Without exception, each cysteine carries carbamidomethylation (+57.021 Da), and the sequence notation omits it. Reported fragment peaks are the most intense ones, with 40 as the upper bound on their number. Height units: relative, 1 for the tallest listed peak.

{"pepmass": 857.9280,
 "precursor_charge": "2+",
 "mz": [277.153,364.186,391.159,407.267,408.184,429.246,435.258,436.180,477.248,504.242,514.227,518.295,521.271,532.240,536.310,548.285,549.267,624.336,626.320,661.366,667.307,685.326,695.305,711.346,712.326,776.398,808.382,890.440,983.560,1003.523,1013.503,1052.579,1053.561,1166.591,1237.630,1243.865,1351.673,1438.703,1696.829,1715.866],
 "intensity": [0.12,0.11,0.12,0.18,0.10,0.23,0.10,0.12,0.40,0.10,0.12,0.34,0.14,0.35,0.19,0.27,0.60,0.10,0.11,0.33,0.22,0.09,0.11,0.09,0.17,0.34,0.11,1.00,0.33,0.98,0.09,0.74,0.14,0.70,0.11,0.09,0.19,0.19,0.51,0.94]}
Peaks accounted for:
y4	477.248
y5	548.285
y6	661.366
y7	776.398
y8	890.440
y9	1003.523
y10	1166.591
y11	1237.630
y12	1351.673
y13	1438.703
b2	277.153
b3	364.186
b5	549.267
b6	712.326
y13-NH3(2+)	711.346
b5-NH3	532.240
b6-NH3	695.305
b7-NH3	808.382
a5	521.271
int. YSNA	436.180
Top hit: LYSNAYLNDLAGCIK
Estimated probability: 99%
PTMs: only the fixed ones
Protein: Aldehyde dehydrogenase 1A1 (ALDH1A1, P00352)
Protein positions: 114-128
Species: Homo sapiens
Precursor neutral mass: 1713.841 Da
Order taken from the database: L1-Y2, G12-K15

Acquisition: Sample organism: Homo sapiens. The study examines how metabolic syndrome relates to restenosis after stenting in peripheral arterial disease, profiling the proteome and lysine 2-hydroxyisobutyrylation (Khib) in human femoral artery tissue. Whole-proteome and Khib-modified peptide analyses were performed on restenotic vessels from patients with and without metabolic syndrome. The sample was digested using trypsin. Analysis was carried out on timsTOF Pro. Fragments with a clear isotope pattern were recalculated as singly charged ions.